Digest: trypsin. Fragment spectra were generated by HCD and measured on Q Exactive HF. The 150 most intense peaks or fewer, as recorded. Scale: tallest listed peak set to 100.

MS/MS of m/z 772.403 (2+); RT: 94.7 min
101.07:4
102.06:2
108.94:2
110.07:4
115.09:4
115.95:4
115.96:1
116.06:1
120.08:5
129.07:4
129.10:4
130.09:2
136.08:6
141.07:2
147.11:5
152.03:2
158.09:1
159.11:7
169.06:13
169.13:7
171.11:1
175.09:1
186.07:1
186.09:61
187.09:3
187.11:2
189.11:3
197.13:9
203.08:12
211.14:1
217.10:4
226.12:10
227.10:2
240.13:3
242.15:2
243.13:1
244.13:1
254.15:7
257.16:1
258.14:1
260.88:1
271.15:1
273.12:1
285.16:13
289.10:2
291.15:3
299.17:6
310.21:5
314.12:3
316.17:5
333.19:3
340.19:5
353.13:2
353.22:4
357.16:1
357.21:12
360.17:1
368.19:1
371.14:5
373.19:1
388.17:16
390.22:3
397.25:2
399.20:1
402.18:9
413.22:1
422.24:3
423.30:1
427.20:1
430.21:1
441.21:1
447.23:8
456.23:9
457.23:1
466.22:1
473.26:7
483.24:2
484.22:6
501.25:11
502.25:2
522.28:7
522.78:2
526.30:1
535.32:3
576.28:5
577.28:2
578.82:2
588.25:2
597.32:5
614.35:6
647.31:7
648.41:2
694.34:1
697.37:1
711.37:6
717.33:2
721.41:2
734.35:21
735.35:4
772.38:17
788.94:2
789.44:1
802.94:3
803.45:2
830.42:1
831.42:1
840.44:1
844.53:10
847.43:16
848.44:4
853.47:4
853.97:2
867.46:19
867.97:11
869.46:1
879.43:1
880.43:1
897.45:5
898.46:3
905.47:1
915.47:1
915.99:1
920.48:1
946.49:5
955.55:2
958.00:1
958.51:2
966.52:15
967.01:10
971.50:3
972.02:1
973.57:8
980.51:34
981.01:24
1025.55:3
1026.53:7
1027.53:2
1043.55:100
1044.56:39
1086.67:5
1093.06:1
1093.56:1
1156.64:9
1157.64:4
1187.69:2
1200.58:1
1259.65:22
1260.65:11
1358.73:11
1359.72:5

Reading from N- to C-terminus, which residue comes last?
That is lysine (K).

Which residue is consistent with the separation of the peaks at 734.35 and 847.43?
The separation is 113.08, consistent with leucine or isoleucine (L/I) at residue mass 113.08.

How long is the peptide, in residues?
Residue count: 14.

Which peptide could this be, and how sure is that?
GQVCLPVISAENWK (0.99)

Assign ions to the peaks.
101.07: imm. Q
102.06: imm. E
129.10: y1-H2O
130.09: y1-NH3
147.11: y1
158.09: a2
169.06: b2-NH3
169.13: internal PV-CO
175.09: internal VC-CO
186.09: b2
187.09: b2 iso1
189.11: internal CL-CO
197.13: internal PV
203.08: internal VC
211.14: internal LP
217.10: internal CL
257.16: a3
285.16: b3
310.21: internal LPV
316.17: internal VCL
333.19: y2
360.17: a4
371.14: b4-NH3
388.17: b4
413.22: internal VCLP
423.30: internal LPVI
430.21: y3-NH3
447.23: y3
473.26: a5
483.24: b5-H2O
484.22: b5-NH3
501.25: b5
522.28: y9++
522.78: y9++ iso1
576.28: y4
577.28: y4 iso1
578.82: y10++
597.32: internal PVISAE
647.31: y5
697.37: b7
717.33: y6-NH3
734.35: y6
735.35: y6 iso1
847.43: y7
848.44: y7 iso1
946.49: y8
1025.55: y9-H2O
1026.53: y9-NH3
1027.53: y9-NH3 iso1
1043.55: y9
1044.56: y9 iso1
1156.64: y10
1157.64: y10 iso1
1259.65: y11
1260.65: y11 iso1
1358.73: y12

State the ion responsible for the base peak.
At m/z 1043.55: y9, corresponding to the last 9 residues (PVISAENWK), charge 1+.

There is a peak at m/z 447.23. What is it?
The ion y3 gives the peak at m/z 447.23; it corresponds to the last 3 residues (NWK), charge 1+.

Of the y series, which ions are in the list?
y1, y2, y3, y4, y5, y6, y7, y8, y9, y10, y11 and y12.